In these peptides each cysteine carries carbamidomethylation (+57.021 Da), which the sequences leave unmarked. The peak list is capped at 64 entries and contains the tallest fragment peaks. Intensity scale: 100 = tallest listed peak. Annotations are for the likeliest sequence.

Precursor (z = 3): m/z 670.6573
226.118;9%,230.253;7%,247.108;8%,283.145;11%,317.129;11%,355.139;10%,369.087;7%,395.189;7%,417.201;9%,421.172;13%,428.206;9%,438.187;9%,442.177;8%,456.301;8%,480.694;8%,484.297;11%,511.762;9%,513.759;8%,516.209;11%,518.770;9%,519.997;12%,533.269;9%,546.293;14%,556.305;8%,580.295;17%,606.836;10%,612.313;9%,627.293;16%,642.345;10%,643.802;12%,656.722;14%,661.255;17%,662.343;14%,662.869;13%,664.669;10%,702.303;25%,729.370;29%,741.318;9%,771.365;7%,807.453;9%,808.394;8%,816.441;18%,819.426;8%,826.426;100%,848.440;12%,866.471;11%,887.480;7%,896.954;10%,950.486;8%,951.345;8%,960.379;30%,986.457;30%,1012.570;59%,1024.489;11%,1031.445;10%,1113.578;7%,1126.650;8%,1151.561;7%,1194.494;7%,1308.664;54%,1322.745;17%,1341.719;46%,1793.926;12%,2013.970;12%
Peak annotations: 317.129 (b3), 442.177 (CPSP internal), 580.295 (PCPPK internal), 642.345 (y5), 702.303 (b6), 729.370 (y6), 826.426 (y7), 896.954 (y15^2+), 986.457 (y8), 1024.489 (b9), 1308.664 (y11)
Hits:
- GCVKPCPPKCPSPCLPR (90%)
Modifications: only the fixed ones
Molecular formula: C84H140N26O23S4
Monoisotopic mass: 2008.9467 Da
Mass error: +1.7 ppm
Matched intensity: 32%
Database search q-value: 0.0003
Measured neutral mass: 2008.950 Da
Residues whose order the peaks leave open: G1-C2, K4-C6, P7-K9, P13-R17

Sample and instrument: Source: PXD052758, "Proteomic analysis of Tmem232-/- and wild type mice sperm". Source species: Mus musculus. Proteins were digested with trypsin. Analysis was carried out on timsTOF Pro. Where isotope peaks gave a fragment's charge, it was converted to its singly charged m/z.